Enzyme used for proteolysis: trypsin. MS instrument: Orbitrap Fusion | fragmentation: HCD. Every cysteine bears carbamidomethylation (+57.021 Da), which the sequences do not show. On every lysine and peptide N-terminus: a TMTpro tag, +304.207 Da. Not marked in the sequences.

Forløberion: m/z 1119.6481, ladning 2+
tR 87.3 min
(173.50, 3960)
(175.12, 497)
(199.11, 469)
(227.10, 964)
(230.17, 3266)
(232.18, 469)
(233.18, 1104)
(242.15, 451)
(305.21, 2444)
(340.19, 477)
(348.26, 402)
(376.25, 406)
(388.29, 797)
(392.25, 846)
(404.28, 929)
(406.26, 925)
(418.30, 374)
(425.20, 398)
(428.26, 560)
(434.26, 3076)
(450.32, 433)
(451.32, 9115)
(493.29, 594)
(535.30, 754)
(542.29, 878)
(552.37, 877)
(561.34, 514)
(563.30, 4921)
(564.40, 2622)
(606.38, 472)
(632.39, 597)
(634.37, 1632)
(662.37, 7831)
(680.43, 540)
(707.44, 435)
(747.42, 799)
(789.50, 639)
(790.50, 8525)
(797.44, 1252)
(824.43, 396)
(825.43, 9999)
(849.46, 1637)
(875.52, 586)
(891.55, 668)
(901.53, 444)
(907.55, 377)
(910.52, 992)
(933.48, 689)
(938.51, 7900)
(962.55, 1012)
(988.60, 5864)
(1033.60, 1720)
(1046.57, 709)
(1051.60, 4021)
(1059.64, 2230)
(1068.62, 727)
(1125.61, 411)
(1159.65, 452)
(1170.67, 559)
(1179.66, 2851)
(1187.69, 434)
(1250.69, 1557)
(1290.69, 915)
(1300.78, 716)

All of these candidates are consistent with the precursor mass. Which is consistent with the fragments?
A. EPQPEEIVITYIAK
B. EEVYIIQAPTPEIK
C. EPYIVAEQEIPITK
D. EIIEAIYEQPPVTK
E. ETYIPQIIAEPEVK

EEVYIIQAPTPEIK, choice B. Totals of matched b and y ions: 2 for A, 17 for B, 3 for C, 3 for D and 3 for E.

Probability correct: 99%
Peaks accounted for: {"199.11": "PT internal", "227.10": "PE internal", "242.15": "IQ internal", "305.21": "whole tag", "340.19": "PEI internal", "406.26": "a1", "425.20": "PTPE internal", "434.26": "b1", "451.32": "y1", "535.30": "a2", "563.30": "b2", "564.40": "y2", "634.37": "a3", "662.37": "b3", "707.44": "y10^2", "790.50": "y4", "797.44": "a4", "825.43": "b4", "891.55": "y5", "910.52": "a5", "938.51": "b5", "988.60": "y6", "1051.60": "b6", "1059.64": "y7", "1170.67": "y8-NH3", "1179.66": "b7", "1187.69": "y8", "1250.69": "b8", "1300.78": "y9"}